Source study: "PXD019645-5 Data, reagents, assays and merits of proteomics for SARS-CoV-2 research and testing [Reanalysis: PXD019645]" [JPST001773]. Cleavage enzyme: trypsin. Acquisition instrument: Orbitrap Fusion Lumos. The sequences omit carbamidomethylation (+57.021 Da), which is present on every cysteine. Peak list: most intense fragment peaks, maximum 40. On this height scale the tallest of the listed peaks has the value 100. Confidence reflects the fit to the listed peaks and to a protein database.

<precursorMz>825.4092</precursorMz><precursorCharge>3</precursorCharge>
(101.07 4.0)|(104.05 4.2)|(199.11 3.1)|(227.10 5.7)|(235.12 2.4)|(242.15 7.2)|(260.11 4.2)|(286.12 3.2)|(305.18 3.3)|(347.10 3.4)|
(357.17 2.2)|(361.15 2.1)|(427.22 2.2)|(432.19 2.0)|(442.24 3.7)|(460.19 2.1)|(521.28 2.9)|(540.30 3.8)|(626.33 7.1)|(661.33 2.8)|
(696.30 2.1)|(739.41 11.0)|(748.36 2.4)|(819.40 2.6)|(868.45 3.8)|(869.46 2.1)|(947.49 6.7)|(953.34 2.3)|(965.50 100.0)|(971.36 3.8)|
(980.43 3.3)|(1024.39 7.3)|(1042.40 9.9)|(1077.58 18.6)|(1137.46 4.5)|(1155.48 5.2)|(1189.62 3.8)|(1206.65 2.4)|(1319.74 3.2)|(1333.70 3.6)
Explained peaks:
101.07 → Q immonium
104.05 → M immonium
199.11 → internal-PE-CO
227.10 → internal-PE
235.12 → internal-PH
242.15 → internal-LQ
260.11 → internal-MQ
286.12 → b3-H2O+
305.18 → y3+
347.10 → internal-CDA
361.15 → internal-TMQ
427.22 → internal-PELS
432.19 → b4+
442.24 → y4+
460.19 → internal-CDAI
521.28 → y5-H2O+
626.33 → y6+
661.33 → internal-PELSPH
696.30 → b6+
739.41 → y7+
819.40 → prec-H2O+++
868.45 → y8+
947.49 → y9-H2O+
953.34 → b8-H2O+
965.50 → y9+
971.36 → b8+
1024.39 → b9-H2O+
1042.40 → b9+
1137.46 → b10-H2O+
1155.48 → b10+
1189.62 → y11-NH3+
1206.65 → y11+
1319.74 → y12+
Peptide candidates: {"ATMQTYCDAILQIPELSPHSAK": "99%"}
Mods: only the fixed ones
Elemental formula: C107H172N28O35S2
Monoisotopic mass: 2473.1981 Da
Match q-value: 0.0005
Neutral mass: 2473.206 Da
Order not shown by the fragments: A1-Q4, T5-Y6, C7-D8, Q12-I13, S17-P18, S20-K22